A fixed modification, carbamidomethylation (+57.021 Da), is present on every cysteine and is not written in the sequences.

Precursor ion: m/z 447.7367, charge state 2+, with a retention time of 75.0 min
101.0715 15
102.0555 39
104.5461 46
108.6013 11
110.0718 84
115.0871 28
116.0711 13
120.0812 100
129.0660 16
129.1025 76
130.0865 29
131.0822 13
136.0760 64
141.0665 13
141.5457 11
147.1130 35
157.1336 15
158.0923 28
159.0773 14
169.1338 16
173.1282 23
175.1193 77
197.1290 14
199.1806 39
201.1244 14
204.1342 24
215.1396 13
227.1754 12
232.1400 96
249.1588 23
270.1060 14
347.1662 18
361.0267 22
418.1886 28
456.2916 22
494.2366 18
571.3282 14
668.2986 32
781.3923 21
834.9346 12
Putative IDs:
  LIGYTDGR, 99%
Mods: none | Chemical formula: C39H63N11O13 | Monoisotopic mass: 893.4607 Da | Precursor error: -2.0 ppm | Explained intensity: 32% | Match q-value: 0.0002 | Source protein: Aminotransferase, class III (L490_1664, A0ABR4RCC0) | Protein positions: 100-107 | Species: Bordetella bronchiseptica | Residues the ladder does not order: G3-T5
Marked peaks: y2 = 232.14 | y1 = 175.12 | imm. Y = 136.08 | a2 = 199.18 | y6 = 668.30 | y1-NH3 = 158.09 | y7 = 781.39 | y3 = 347.17 | b2 = 227.18

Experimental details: Sample organism: Bordetella bronchiseptica. Sample conditions: material: cells; medium: Stainer-Scholte medium. Enzymatic digestion was performed using trypsin. The instrument was Q Exactive.